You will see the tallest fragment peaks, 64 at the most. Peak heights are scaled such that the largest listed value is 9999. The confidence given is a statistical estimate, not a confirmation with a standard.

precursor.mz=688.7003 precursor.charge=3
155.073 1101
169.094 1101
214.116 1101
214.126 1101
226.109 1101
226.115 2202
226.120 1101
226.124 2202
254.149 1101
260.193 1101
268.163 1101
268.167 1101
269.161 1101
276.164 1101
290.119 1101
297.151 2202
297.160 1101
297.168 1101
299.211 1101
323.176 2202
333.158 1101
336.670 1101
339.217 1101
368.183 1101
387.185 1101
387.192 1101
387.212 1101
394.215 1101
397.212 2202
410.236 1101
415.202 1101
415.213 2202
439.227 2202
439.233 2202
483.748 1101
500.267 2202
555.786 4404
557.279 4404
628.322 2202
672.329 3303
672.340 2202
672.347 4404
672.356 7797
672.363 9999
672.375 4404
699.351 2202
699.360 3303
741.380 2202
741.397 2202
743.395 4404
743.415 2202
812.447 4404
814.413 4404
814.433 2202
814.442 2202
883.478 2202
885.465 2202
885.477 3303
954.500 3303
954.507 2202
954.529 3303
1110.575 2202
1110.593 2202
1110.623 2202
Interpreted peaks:
| m/z | ion |
|---|---|
| 672.356 | y6 |
| 743.395 | y7 |
| 814.433 | y8 |
| 885.465 | y9 |
| 1110.575 | y12 |
| 555.786 | y12^2+ |
| 410.236 | b5 |
| 557.279 | b6 |
| 628.322 | b7 |
| 699.351 | b8 |
| 812.447 | b9 |
| 883.478 | b10 |
| 954.507 | b11 |
| 387.185 | y3-H2O |
| 226.120 | int. APG |
| 268.167 | int. APV |
| 290.119 | int. AM(+15.99)A |
| 415.202 | int. PVAM(+15.99) |
| 439.233 | int. PGAAAA |
Peptide: AAPVAM(+15.99)AAIAAPGAAAAPAVEEK (very strong)
Chemical formula: C90H150N24O29S | Mass error: +3.4 ppm | Explained intensity: 34% | Bonds covered: 11 of 22 | Taxon: Chlamydomonas reinhardtii | Termini: one end was not made by the enzyme

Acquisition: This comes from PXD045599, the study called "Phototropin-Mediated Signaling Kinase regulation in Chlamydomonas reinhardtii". Sample from Chlamydomonas reinhardtii. Cleaved with trypsin. Mass spectrometer used: TripleTOF 5600.